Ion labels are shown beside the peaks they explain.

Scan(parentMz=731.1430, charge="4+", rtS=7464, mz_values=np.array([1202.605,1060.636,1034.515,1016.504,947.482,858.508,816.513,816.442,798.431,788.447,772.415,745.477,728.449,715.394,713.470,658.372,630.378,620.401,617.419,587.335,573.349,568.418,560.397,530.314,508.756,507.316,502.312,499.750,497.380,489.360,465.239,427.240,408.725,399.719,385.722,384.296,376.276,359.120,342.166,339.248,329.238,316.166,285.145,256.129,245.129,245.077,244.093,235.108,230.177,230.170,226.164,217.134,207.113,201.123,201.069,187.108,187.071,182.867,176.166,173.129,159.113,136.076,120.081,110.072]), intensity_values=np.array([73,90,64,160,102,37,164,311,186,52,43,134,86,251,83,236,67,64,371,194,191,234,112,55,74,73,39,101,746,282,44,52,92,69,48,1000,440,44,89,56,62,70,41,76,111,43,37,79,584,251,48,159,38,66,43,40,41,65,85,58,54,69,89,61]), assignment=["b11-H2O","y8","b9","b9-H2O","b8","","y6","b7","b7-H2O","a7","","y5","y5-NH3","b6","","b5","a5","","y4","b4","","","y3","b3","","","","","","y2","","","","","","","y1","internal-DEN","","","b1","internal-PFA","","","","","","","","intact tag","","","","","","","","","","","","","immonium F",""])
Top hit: [TMT6plex]-VSNGAGTMSVSLVADENPFAQGALK[TMT6plex]
Reliability: almost certain, 99%
Not ruled out: none found
Modified residues: a TMT 6/10/11-plex tag on the N-terminus and a TMT 6/10/11-plex tag on K25
Explained intensity: 44%
Bonds covered: 15 of 24
Protein match: Gelsolin (GSN, P06396)
Position in protein: 303-327
Protein's organism: Homo sapiens
Neutral mass: 2920.543 Da
Order not shown by the fragments: S2-N3, V10-N17, P18-F19

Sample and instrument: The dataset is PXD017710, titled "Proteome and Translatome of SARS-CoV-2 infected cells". The sample originates from Homo sapiens. Proteins were digested with trypsin. MS/MS on Q Exactive HF, fragmentation by HCD.